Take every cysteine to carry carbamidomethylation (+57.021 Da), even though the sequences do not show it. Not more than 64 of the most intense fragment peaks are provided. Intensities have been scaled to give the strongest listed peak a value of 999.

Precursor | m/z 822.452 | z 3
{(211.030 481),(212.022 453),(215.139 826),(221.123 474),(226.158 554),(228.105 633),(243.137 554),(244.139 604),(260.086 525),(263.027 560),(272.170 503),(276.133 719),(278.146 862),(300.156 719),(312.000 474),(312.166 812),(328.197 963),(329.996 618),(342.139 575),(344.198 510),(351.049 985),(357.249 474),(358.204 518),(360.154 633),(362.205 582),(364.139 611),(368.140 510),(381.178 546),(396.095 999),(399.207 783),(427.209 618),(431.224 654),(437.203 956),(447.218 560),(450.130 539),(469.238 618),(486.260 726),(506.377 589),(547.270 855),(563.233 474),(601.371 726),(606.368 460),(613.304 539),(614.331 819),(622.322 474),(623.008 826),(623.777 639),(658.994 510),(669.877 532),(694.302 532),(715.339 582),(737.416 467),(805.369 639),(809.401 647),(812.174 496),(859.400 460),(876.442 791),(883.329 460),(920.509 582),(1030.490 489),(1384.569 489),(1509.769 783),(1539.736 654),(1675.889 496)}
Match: IEGDVIQLRNDLQEQLPFIPK
P(correct): 0.90
Other contenders: none found
Elemental formula: C111H181N29O34
Order taken from the database: I1-E2, D4-Q15, P17-F18, I19-K21
Identified fragments:
a2 215.14
b2 243.14
b3 300.16
y3 357.25
y5 601.37
b15++ 876.44

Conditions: Organism: Saccharomyces cerevisiae. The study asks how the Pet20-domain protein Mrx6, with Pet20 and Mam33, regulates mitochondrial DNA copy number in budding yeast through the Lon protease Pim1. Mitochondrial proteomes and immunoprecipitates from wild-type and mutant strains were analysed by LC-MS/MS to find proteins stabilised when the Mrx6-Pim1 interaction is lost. Sample conditions: material: mitochondria. The enzyme used for digestion was trypsin. Spectrometer: impact II. Fragment m/z values are singly charged equivalents where a charge could be assigned, and as recorded otherwise.